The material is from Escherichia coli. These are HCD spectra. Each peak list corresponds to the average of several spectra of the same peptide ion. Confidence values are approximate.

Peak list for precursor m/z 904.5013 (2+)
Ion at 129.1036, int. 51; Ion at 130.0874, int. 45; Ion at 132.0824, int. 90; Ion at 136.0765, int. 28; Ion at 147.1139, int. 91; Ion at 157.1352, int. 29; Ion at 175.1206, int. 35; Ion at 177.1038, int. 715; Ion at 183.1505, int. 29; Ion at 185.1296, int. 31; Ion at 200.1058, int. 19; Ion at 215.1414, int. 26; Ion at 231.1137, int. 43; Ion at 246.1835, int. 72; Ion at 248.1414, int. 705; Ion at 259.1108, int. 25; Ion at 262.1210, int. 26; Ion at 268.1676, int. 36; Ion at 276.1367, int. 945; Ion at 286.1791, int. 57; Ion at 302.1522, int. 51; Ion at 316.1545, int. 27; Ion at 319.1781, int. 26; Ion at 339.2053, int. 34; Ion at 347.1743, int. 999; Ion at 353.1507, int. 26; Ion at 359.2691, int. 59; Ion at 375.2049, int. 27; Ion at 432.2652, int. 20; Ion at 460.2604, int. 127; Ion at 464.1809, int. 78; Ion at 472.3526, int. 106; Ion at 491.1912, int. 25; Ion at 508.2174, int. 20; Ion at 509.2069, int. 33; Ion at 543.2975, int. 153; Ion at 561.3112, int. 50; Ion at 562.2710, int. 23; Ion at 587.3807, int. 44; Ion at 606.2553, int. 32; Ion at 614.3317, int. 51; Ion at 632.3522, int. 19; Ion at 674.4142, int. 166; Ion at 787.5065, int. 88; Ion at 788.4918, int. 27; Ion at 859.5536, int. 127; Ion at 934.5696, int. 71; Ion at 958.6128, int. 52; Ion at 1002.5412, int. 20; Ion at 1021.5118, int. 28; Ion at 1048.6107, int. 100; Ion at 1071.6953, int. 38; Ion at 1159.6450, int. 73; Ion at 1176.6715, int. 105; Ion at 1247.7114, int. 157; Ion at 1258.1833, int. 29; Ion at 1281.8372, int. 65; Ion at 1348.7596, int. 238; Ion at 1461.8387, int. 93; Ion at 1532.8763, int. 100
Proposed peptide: (cam)-FAALTAQNFISDLLVK [0.99]
Intensity explained: 86%
Cleavages seen: 14 of 15
Species: Escherichia coli
Interpreted peaks:
y1 147.11
y2 246.18
y3 359.27
y4 472.35
y5 587.38
y6 674.41
y7 787.51
y8 934.57
y9 1048.61
y10 1176.67
y11 1247.71
y12 1348.76
y13 1461.84
y14 1532.88
b2 276.14
b3 347.17
b4 460.26
b5 561.31
b6 632.35
b9 1021.51
y1-H2O 129.10
y1-NH3 130.09
y10-NH3 1159.65
b5-H2O 543.30
b6-H2O 614.33
a1 177.10
a2 248.14
a3 319.18
a4 432.27
AL-CO internal 157.14
AL internal 185.13
AQ internal 200.11
LT internal 215.14
NF internal 262.12
ALT-H2O internal 268.17
ALT internal 286.18
ISD internal 316.15
NFI internal 375.20